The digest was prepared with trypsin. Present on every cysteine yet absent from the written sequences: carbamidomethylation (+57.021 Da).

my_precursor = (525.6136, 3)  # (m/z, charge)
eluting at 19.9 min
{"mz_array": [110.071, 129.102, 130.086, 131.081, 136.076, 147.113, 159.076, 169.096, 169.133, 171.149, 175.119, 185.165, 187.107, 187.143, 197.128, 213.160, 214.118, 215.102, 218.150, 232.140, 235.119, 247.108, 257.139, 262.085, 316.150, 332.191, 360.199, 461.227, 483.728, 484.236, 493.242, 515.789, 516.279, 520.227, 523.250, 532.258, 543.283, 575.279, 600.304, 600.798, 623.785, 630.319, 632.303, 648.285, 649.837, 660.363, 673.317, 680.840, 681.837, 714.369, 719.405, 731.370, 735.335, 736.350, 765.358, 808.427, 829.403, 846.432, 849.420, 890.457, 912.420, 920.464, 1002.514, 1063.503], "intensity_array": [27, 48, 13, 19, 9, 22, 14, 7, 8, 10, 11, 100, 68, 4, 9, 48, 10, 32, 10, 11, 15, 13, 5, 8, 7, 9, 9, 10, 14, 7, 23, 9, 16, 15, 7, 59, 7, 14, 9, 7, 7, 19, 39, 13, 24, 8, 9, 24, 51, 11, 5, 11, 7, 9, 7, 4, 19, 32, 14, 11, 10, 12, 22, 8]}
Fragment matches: 147.113: y1 +K, 218.150: y2 +A, 332.191: y3 +N, 461.227: y4 +E, 660.363: y6 +AK, 846.432: y8 +GE, 1002.514: y10 +GV, 575.279: y11 2+ +M[+15.9949], 632.303: y12 2+ +N, 681.837: y13 2+ +V, 731.370: y14 2+ +V, 213.160: b2 +IV, 630.319: b6, 129.102: y1-H2O, 130.086: y1-NH3, 829.403: y8-NH3, 493.242: y10-NH3 2+, 543.283: y11-CH4SO 2+, 600.304: y12-CH4SO 2+, 623.785: y12-NH3 2+, 649.837: y13-CH4SO 2+, 673.317: y13-NH3 2+, 185.165: a2, 214.118: int VN, 262.085: int NM[+15.9949]
Best match: IVVNM[+15.9949]GVGEAKENAK
Assignment confidence: 99%
Also possible: none found
Monoisotopic mass: 1573.8134 Da
Mass error: +3.5 ppm
Share of listed intensity explained: 51%
Backbone bonds with an ion: 12 of 14
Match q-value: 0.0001
Measured neutral mass: 1573.819 Da
Stretches of unproven order: G8-E9, A10-K11